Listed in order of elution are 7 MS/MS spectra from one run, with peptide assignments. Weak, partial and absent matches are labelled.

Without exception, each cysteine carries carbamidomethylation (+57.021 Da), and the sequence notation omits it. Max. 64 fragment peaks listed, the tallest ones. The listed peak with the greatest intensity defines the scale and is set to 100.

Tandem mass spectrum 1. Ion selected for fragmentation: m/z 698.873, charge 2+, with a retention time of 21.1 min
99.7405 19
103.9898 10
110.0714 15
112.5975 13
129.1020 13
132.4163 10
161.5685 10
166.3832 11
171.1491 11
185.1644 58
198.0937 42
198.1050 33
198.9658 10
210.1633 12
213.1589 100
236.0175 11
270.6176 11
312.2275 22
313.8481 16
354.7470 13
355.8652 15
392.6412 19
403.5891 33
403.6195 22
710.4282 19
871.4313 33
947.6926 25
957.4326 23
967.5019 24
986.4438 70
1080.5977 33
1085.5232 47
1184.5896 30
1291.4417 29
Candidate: VLVVDKDEQSHK
Certainty: 0.90
What each peak is:
213.1589: b2
986.4438: y8
185.1644: a2
1085.5232: y9
871.4313: y7
1184.5896: y10
312.2275: b3
110.0714: imm H
129.1020: y1-H2O

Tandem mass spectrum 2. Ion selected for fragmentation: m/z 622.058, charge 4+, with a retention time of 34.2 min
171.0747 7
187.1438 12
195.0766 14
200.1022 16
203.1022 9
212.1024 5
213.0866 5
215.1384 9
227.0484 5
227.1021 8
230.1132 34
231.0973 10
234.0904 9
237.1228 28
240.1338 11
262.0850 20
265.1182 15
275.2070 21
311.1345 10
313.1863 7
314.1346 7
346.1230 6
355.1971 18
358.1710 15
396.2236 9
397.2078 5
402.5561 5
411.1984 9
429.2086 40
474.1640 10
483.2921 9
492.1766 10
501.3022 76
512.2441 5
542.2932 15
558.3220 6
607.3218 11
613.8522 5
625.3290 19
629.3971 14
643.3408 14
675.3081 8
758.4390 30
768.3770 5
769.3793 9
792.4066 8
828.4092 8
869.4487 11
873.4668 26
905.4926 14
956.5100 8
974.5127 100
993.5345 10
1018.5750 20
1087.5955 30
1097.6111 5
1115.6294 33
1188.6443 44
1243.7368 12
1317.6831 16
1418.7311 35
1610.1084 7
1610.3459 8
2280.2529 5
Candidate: TQQAITYTCTETITDEKPEKK
Certainty: 0.99
What each peak is:
974.5127: y8
501.3022: y4
1188.6443: y10
429.2086: b4
1418.7311: y12
230.1132: b2
1087.5955: y9
758.4390: y6
237.1228: internal-TY-CO
873.4668: y7
275.2070: y2
262.0850: internal-TC
625.3290: b6-H2O
355.1971: internal-EKP
1317.6831: y11
200.1022: internal-QA
358.1710: b3
542.2932: b5
265.1182: internal-TY
643.3408: b6
629.3971: y5
187.1438: internal-IT-CO
492.1766: internal-TCTE
231.0973: internal-TE
483.2921: y4-H2O
411.1984: b4-H2O
234.0904: internal-TC-CO
203.1022: internal-TE-CO
215.1384: internal-IT
227.1021: internal-PE
956.5100: y8-H2O
313.1863: internal-QAI
346.1230: internal-TDE
212.1024: b2-H2O
213.0866: b2-NH3

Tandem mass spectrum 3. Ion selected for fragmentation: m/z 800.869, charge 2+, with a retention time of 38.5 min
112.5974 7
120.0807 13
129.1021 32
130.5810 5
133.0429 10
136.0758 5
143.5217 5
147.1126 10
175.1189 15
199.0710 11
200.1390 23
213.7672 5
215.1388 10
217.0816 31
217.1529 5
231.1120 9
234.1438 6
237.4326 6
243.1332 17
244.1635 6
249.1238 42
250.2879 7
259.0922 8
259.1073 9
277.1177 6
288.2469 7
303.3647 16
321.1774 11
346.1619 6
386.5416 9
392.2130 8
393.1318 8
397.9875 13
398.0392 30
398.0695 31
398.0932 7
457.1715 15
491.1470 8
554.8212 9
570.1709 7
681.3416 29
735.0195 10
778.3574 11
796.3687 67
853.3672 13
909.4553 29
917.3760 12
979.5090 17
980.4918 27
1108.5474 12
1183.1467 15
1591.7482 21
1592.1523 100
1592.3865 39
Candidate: EFSEEALNSTTASSK
Certainty: 0.99
What each peak is:
249.1238: a2
129.1021: y1-H2O
681.3416: y7
979.5090: y10
120.0807: imm F
1108.5474: y11
321.1774: y3
778.3574: y8-NH3
147.1126: y1
259.1073: b2-H2O
392.2130: y4
277.1177: b2
234.1438: y2

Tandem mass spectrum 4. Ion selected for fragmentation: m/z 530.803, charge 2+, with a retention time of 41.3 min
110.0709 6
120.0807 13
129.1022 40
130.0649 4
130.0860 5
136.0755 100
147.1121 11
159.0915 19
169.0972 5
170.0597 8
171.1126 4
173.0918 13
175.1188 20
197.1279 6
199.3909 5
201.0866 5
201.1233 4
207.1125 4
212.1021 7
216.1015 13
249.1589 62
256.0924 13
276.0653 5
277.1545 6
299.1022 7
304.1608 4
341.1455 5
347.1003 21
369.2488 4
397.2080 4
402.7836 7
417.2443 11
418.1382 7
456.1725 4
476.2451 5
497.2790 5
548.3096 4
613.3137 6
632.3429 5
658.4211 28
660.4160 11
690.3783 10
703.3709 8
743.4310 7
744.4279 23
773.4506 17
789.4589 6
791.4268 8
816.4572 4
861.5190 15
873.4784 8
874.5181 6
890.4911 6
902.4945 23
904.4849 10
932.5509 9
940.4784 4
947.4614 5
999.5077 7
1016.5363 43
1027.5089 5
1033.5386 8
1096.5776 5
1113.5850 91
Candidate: VAVTTLVSDR
Certainty: 0.90
What each peak is:
175.1188: y1
690.3783: y6
791.4268: y7
890.4911: y8
476.2451: y4
171.1126: b2
Probably mixed in: YIAEPNEDKLLER [z=3] - b2 277.1545, y2 304.1608, y3 417.2443, y5 658.4211, y6 773.4506, y7 902.4945, y8 1016.5363, y9 1113.5850

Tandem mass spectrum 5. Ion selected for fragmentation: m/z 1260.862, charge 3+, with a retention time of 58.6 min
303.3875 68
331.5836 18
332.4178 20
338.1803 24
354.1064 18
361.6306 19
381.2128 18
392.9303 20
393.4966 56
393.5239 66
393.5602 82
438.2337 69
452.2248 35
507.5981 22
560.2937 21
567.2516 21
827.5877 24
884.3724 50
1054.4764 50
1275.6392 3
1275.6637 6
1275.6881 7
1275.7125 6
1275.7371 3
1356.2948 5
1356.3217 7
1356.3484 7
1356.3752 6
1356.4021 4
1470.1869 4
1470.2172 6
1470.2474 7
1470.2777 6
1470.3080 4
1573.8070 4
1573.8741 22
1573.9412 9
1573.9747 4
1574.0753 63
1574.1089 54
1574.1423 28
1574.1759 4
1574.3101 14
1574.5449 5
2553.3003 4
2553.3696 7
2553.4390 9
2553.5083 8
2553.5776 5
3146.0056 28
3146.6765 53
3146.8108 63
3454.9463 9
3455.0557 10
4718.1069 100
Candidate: QINTEYDESFLSHTNIDDNNM[Oxidation]NDGITTDDYNR
Certainty: 0.60
What each peak is:
884.3724: y7
1054.4764: y9
452.2248: y3
338.1803: b3-H2O
567.2516: y4

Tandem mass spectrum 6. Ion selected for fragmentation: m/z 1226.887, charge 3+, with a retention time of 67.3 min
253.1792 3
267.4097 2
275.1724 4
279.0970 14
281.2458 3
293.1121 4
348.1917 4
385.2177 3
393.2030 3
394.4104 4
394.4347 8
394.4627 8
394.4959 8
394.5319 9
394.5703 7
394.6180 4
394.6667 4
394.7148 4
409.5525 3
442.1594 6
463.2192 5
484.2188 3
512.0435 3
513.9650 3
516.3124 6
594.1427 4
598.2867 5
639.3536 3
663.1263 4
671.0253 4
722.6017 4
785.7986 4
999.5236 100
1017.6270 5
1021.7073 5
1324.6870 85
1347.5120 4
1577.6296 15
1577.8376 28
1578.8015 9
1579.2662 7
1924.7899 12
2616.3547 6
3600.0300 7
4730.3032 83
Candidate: AIYDYEGPVDDDDDVESNKDVPIDPAWELQQK
Certainty: 0.60
What each peak is:
999.5236: y8
1324.6870: y11
516.3124: y4
442.1594: internal-YDY
463.2192: b4
275.1724: y2
348.1917: b3
385.2177: y3-H2O
484.2188: internal-PAWE

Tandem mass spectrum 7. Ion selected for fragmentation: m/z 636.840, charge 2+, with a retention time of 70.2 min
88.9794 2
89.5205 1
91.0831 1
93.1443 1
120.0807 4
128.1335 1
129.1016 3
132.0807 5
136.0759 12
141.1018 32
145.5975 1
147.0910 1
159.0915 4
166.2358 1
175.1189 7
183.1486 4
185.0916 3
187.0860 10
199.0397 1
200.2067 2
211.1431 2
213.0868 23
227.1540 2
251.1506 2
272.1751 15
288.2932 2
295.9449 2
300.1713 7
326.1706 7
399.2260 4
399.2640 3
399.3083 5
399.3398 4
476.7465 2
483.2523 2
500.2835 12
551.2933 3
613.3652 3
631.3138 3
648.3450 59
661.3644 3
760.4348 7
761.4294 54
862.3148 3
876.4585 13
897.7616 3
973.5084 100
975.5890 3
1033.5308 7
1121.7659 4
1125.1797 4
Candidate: LWPDLPAFGTR
Certainty: 0.99
What each peak is:
973.5084: y9
648.3450: y6
761.4294: y7
213.0868: internal-PD
272.1751: a2
876.4585: y8
175.1189: y1
326.1706: internal-PDL
300.1713: b2
183.1486: internal-LP-CO
120.0807: imm F
159.0915: imm W
631.3138: y6-NH3
185.0916: internal-PD-CO
551.2933: y5
211.1431: internal-LP
Probably mixed in: LHPDVVVIYEQLPLDR [z=3] - b2 251.1506, y4 500.2835, y5 613.3652, b6 661.3644, b7 760.4348, y8 1033.5308

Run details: The sample material stems from Schistosoma mansoni. Recorded for this sample: material: esophageal fragment of adult worm; time: adult, 45 days after mouse infection. The peptides come from proteins digested with trypsin. Acquired on Q Exactive HF.